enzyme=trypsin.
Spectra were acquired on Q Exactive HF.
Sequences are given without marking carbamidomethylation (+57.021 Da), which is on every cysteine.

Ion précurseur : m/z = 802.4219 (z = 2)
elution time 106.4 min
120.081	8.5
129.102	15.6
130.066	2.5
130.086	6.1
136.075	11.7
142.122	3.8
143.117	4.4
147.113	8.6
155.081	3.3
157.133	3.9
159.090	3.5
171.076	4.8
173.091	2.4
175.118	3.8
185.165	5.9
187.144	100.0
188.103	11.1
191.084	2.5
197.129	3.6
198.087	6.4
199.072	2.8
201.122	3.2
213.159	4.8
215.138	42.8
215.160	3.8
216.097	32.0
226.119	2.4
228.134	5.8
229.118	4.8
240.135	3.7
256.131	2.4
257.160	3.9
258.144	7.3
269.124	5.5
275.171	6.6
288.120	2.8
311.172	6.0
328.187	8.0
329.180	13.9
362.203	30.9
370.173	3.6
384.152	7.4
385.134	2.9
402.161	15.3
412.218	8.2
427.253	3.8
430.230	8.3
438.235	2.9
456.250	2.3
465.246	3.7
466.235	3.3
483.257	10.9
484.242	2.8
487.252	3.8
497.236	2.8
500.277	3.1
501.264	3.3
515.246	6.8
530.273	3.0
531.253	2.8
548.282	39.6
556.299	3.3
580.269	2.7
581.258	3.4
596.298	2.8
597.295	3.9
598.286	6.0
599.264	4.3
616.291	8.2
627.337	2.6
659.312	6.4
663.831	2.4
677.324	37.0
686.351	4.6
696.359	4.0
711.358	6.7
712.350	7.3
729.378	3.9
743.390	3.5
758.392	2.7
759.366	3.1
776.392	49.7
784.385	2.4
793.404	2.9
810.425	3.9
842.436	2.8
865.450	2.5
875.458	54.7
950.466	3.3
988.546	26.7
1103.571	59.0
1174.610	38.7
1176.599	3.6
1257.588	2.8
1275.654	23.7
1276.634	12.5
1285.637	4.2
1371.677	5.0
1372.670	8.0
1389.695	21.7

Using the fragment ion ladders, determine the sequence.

A neutral mass of 1602.829 Da follows from the precursor at m/z 802.4219 with charge 2+.

y series read C-terminus first; origin at water plus a proton (19.018):
y1 147.113: +128.095 = K
y2 275.171: +128.058 = Q
y3 362.203: +87.032 = S
y4 548.282: +186.079 = W
y5 677.324: +129.042 = E
y6 776.392: +99.068 = V
y7 875.458: +99.066 = V
y8 988.546: +113.088 = L/I
y9 1103.571: +115.025 = D
y10 1174.610: +71.039 = A
y11 1275.654: +101.044 = T
y12 1389.695: +114.041 = N
Last y ion to whole peptide (MH+): 214.14 = maybe L/I + T; order not shown

The b series goes from the N-terminus, and its starting value is a proton (1.007):
b2 215.138: +214.131 = maybe L/I + T; order not shown
b3 329.180: +114.042 = N
b4 430.230: +101.050 = T
b5 501.264: +71.034 = A
b6 616.291: +115.027 = D
b7 729.378: +113.087 = L/I

Partial sequence: [gap 214.131]NTADLVVEWSQK. Each L may be isoleucine.

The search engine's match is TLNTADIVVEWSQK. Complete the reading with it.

The gap of 214.131 is TL, calculated 214.132.
The whole peptide comes to 1602.825 Da, against 1602.829 measured.

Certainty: 99%
Ion assignments: 129.102 -> y1-H2O, 130.086 -> y1-NH3, 147.113 -> y1, 155.081 -> int(TA-H2O), 159.090 -> Imm-W, 173.091 -> int(TA), 185.165 -> int(IV-CO), 187.144 -> a2, 188.103 -> int(NT-CO), 197.129 -> b2-H2O, 198.087 -> int(NT-H2O), 201.122 -> int(DI-CO), 213.159 -> int(IV), 215.138 -> b2, 216.097 -> int(NT), 228.134 -> int(LN), 229.118 -> int(DI), 257.160 -> y2-H2O, 258.144 -> y2-NH3, 275.171 -> y2, 288.120 -> int(TAD), 311.172 -> b3-H2O, 328.187 -> int(DIV), 329.180 -> b3, 362.203 -> y3, 402.161 -> int(NTAD), 412.218 -> b4-H2O, 427.253 -> int(DIVV), 430.230 -> b4, 438.235 -> y7^2, 483.257 -> b5-H2O, 484.242 -> b5-NH3, 501.264 -> b5, 530.273 -> y4-H2O, 531.253 -> y4-NH3, 548.282 -> y4, 598.286 -> b6-H2O, 599.264 -> b6-NH3, 616.291 -> b6, 659.312 -> y5-H2O, 677.324 -> y5, 686.351 -> y12-H2O^2, 711.358 -> b7-H2O, 712.350 -> b7-NH3, 729.378 -> b7, 743.390 -> y13-NH3^2, 759.366 -> y6-NH3, 776.392 -> y6, 793.404 -> p-H2O^2, 810.425 -> b8-H2O, 875.458 -> y7, 988.546 -> y8, 1103.571 -> y9, 1174.610 -> y10, 1275.654 -> y11, 1371.677 -> y12-H2O, 1372.670 -> y12-NH3, 1389.695 -> y12